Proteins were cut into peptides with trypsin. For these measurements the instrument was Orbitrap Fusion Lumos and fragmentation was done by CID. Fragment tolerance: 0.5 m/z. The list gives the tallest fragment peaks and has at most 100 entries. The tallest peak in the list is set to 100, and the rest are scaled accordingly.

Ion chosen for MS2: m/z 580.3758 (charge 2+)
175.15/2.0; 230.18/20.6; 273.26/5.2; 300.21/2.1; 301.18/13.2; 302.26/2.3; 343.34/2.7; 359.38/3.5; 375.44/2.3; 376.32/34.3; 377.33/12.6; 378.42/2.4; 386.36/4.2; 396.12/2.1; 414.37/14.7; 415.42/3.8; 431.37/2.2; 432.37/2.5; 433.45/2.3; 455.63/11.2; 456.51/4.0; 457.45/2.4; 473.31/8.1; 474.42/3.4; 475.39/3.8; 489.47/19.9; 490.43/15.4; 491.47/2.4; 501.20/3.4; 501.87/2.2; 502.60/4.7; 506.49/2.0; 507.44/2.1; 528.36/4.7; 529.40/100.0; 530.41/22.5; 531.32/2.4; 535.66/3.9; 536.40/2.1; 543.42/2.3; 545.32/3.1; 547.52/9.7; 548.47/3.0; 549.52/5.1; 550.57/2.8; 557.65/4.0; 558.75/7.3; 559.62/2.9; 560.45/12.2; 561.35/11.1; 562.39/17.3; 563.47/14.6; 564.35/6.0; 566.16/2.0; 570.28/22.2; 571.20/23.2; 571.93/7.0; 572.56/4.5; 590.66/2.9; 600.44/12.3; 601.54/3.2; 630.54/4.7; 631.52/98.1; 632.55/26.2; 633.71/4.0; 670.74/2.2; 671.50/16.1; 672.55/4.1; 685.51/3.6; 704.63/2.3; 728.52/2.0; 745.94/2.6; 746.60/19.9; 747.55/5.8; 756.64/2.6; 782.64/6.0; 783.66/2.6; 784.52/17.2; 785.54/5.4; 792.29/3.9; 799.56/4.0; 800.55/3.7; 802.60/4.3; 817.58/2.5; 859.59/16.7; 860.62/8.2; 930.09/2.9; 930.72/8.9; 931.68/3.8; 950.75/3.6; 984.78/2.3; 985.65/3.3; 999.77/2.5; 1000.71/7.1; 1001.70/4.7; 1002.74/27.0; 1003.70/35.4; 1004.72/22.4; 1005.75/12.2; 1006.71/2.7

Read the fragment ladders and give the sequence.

The precursor is at m/z 580.3758, its charge is 2+, and its neutral mass is 1158.737 Da.

y series, read from the C-terminus, beginning at water plus a proton (19.018):
y1 376.32: +357.30 = K(+229.16)
y2 489.47: +113.15 = L/I
y3 560.45: +70.98 = A
y4 631.52: +71.07 = A
y5 746.60: +115.08 = D
y6 859.59: +112.99 = L/I
Mass difference, last y ion to MH+: 300.15 = A with the terminal +229.16

The b series is read from the N-terminus and starts from a proton (1.007):
b1 301.18: +300.17 = A with the terminal +229.16
b2 414.37: +113.19 = L/I
b3 529.40: +115.03 = D
b4 600.44: +71.04 = A
b5 671.50: +71.06 = A
b6 784.52: +113.02 = L/I
Delta (MH+ - H2O - last b): 357.21 = K(+229.16)

The match is the peptide (tmt)-ALDAALK(tmt). Its calculated mass is 1158.738 Da. Caveat: nothing in these steps tells L from I.

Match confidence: almost certain, 99%
Matched peaks: b3 = 529.40, y4 = 631.52, y1 = 376.32, y4 iso1 = 632.55, b3 iso1 = 530.41, y5 = 746.60, y2 = 489.47, b6 = 784.52, y6 = 859.59, b5 = 671.50, b2 = 414.37, b1 = 301.18, y1 iso1 = 377.33, b4 = 600.44, y3 = 560.45, y6 iso1 = 860.62, y5 iso1 = 747.55, b6 iso1 = 785.54, a1 = 273.26, a2 = 386.36, b5 iso1 = 672.55, b2 iso1 = 415.42, b4 iso1 = 601.54, y3-NH3 = 543.42, y5-H2O = 728.52